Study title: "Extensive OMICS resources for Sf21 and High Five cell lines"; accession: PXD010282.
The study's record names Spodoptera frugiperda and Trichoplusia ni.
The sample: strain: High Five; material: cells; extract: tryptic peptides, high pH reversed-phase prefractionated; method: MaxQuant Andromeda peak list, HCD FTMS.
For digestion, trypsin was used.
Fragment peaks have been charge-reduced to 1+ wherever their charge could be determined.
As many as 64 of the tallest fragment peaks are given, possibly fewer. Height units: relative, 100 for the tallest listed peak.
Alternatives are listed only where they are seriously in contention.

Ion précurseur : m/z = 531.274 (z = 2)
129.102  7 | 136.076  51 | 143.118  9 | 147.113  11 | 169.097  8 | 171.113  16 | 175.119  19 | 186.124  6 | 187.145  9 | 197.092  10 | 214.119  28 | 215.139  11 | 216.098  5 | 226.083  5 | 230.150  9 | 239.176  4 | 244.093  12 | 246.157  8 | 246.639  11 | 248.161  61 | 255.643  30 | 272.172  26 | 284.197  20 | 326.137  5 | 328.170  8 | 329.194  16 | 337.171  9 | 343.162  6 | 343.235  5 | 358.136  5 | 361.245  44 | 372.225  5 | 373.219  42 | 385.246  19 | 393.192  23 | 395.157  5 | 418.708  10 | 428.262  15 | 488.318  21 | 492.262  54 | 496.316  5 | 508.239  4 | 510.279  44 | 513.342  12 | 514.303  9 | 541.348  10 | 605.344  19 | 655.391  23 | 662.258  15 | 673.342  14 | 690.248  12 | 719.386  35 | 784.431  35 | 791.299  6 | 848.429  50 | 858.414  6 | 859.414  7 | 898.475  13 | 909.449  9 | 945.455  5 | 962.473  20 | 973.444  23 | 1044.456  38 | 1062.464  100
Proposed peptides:
1. VNENLVM[Oxidation]AR	0.99
Chemical formula: C43H76N14O15S
Intensity explained: 34%
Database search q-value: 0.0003
Organism: Trichoplusia ni
Observed mass: 1060.533 Da
What each peak is:
175.119  y1
246.157  y2
393.192  y3
492.262  y4
605.344  y5
719.386  y6
848.429  y7
962.473  y8
214.119  b2
343.162  b3
329.194  y3-CH4SO
428.262  y4-CH4SO
541.348  y5-CH4SO
655.391  y6-CH4SO
784.431  y7-CH4SO
898.475  y8-CH4SO
945.455  y8-NH3
197.092  b2-NH3
326.137  b3-NH3
186.124  a2
358.136  int NEN